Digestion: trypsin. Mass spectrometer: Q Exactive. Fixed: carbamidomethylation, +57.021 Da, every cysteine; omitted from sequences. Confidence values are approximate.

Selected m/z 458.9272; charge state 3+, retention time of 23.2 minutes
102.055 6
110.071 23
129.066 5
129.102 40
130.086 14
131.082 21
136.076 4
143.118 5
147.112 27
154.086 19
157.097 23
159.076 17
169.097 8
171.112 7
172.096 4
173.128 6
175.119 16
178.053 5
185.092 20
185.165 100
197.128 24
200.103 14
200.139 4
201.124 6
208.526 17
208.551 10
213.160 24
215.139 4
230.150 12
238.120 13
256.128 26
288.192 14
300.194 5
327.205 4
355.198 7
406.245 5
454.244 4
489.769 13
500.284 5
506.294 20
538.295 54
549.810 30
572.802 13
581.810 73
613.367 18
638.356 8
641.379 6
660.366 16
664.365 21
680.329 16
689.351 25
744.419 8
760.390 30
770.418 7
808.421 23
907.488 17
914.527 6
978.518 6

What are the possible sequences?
{"VISPAVKEEM[+15.9949]KK": "very high"}

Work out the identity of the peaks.
102.06 Imm-E
129.10 y1-H2O
130.09 y1-NH3
143.12 AV-CO internal
147.11 y1
157.10 SP-CO internal
169.10 PA internal
171.11 AV internal
173.13 IS-CO internal
185.09 SP internal
185.17 a2
201.12 IS internal
213.16 b2
238.12 SPA-H2O internal
256.13 SPA internal
300.19 b3
355.20 SPAV internal
454.24 y7(2+)
489.77 y8(2+)
506.29 y9-CH4SO(2+)
538.30 y9(2+)
549.81 y10-CH4SO(2+)
572.80 y10-H2O(2+)
581.81 y10(2+)
638.36 y11(2+)
680.33 y5
808.42 y6
907.49 y7
914.53 y8-CH4SO
978.52 y8

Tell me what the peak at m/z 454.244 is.
m/z 454.244 = y7(2+); the last 7 residues (VKEEMKK), charge 2+.